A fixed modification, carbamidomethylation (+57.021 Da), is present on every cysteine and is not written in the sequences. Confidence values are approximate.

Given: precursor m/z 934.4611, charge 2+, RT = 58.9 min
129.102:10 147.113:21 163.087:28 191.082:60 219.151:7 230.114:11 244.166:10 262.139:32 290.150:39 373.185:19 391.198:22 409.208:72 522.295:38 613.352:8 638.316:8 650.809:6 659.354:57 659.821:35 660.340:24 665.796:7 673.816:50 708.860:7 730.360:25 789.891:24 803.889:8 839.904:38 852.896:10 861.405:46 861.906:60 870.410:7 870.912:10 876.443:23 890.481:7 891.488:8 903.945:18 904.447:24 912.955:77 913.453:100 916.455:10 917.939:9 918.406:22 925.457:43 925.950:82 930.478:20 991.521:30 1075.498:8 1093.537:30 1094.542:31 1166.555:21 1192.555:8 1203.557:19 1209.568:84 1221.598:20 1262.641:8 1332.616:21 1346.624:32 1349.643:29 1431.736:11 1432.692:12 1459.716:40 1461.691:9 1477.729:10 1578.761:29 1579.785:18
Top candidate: (carb)-FVTQQQYRDHLFDK
Probability: 99%
Modified residues: carbamylation on the N-terminus | Formula: C84H122N24O25 | Precursor error: +3.4 ppm | Protein's organism: Homo sapiens | Order not shown by the fragments: none
Interpreted peaks:
129.102 10 y1-H2O
147.113 21 y1
163.087 28 a1
191.082 60 b1
219.151 7 ?
230.114 11 TQ internal
244.166 10 ?
262.139 32 y2
290.150 39 b2
373.185 19 b3-H2O
391.198 22 b3
409.208 72 y3
522.295 38 y4
613.352 8 ?
638.316 8 ?
650.809 6 ?
659.354 57 y5
659.821 35 ?
660.340 24 ?
665.796 7 ?
673.816 50 b10++
708.860 7 ?
730.360 25 b11++
789.891 24 y12++
803.889 8 b12++
839.904 38 ?
852.896 10 b13-NH3++
861.405 46 b13++
861.906 60 b13++ iso1
870.410 7 ?
870.912 10 ?
876.443 23 ?
890.481 7 ?
891.488 8 ?
903.945 18 ?
904.447 24 ?
912.955 77 ?
913.453 100 y7-NH3
916.455 10 ?
917.939 9 ?
918.406 22 ?
925.457 43 p-H2O++
925.950 82 p-NH3++
930.478 20 y7
991.521 30 ?
1075.498 8 ?
1093.537 30 y8
1094.542 31 b8
1166.555 21 ?
1192.555 8 b9-NH3
1203.557 19 ?
1209.568 84 b9
1221.598 20 y9
1262.641 8 ?
1332.616 21 y10-NH3
1346.624 32 b10
1349.643 29 y10
1431.736 11 ?
1432.692 12 ?
1459.716 40 b11
1461.691 9 ?
1477.729 10 y11
1578.761 29 y12
1579.785 18 ?

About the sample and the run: The sample is from Homo sapiens. Digestion of the proteins employed trypsin. For these spectra the fragmentation method was HCD.